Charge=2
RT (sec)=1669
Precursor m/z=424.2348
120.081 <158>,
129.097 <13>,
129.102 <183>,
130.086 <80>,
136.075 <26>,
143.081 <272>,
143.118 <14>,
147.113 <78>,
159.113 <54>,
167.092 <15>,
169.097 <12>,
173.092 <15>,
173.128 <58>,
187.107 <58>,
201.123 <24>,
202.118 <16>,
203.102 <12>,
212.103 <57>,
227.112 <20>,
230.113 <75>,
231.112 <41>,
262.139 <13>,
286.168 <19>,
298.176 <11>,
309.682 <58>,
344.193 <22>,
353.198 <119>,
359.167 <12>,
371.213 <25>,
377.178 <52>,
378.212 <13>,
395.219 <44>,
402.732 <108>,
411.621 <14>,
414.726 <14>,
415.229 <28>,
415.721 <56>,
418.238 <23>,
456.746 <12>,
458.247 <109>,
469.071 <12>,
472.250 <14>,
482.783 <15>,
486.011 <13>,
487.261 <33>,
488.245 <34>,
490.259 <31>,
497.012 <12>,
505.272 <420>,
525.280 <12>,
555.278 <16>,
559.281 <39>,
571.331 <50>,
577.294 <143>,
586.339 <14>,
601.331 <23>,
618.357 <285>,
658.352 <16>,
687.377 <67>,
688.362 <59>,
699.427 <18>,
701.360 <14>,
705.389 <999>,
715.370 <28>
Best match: [+43.0058]-VSISRDK
Est. probability: 80%
Precursor neutral mass: 846.455 Da
Interpreted peaks:
ion	m/z
y1+ +K	147.113
y2+ +D	262.139
y3+ +R	418.238
y4+ +S	505.272
y5+ +I	618.357
y5++	309.682
y6+ +S	705.389
y6++	353.198
b1+ +[+43.0058]-V	143.081
b2+ +S	230.113
b6+	701.360
y1-H2O+	129.102
y1-NH3+	130.086
y4-H2O+	487.261
y4-NH3+	488.245
y5-NH3+	601.331
y6-H2O+	687.377
y6-NH3+	688.362
y6-H2O++	344.193
b2-H2O+	212.103
a2+	202.118
p-H2O++	415.229
p-NH3++	415.721
SI-CO internal	173.128
SI internal	201.123
SRD internal	359.167
ISRD internal	472.250

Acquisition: The sample is from Trichoplusia ni. Sample conditions: strain: High Five cells; material: purified recombinant human UBR4/KCMF1/CALM1 complex with copurified insect proteins; extract: HisTrap affinity and size-exclusion purification. The proteins were cleaved with trypsin. Precursors were fragmented using HCD; instrument: Orbitrap Exploris 480.